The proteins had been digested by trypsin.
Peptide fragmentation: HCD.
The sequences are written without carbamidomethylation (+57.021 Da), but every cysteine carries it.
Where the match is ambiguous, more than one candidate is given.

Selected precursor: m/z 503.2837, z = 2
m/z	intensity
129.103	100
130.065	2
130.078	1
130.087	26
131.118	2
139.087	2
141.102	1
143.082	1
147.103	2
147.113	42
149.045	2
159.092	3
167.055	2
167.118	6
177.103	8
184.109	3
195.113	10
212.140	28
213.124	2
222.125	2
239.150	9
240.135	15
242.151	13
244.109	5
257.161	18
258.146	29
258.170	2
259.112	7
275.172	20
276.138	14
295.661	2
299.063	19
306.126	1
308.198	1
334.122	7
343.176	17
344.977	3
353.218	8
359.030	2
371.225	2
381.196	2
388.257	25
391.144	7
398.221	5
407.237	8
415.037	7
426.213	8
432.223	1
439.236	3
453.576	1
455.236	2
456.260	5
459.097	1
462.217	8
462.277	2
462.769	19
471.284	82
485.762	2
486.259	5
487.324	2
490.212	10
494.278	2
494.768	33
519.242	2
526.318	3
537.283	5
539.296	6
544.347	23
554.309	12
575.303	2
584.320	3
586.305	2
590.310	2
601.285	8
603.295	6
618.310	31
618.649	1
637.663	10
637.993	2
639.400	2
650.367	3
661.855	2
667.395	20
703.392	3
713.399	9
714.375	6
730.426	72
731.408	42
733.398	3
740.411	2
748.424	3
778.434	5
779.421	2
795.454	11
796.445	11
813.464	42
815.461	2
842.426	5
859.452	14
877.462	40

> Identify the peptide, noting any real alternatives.
- KM(+15.99)WGVLQK 0.99

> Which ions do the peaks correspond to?
147.113 y(1); 275.172 y(2); 388.257 y(3); 487.324 y(4); 544.347 y(5); 730.426 y(6); 877.462 y(7); 439.236 y(7)²⁺; 276.138 b(2); 462.217 b(3); 519.242 b(4); 618.310 b(5); 859.452 b(7); 129.103 y(1)-H2O; 130.087 y(1)-NH3; 257.161 y(2)-H2O; 258.146 y(2)-NH3; 713.399 y(6)-NH3; 813.464 y(7)-CH4SO; 407.237 y(7)-CH4SO²⁺; 212.140 b(2)-CH4SO; 259.112 b(2)-NH3; 398.221 b(3)-CH4SO; 554.309 b(5)-CH4SO; 601.285 b(5)-NH3; 667.395 b(6)-CH4SO; 795.454 b(7)-CH4SO; 842.426 b(7)-NH3; 590.310 a(5); 471.284 prec-CH4SO²⁺; 494.278 prec-H2O²⁺; 494.768 prec-NH3²⁺; 343.176 int. WGV; 391.144 int. M(+15.99)WG; 456.260 int. WGVL; 490.212 int. M(+15.99)WGV; 159.092 immonium W

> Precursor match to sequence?
Since the calculated m/z is 503.2811, the error works out to +5.1 ppm.

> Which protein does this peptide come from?
Zinc finger protein Pegasus (IKZF5, Q9H5V7), residues 177 to 184.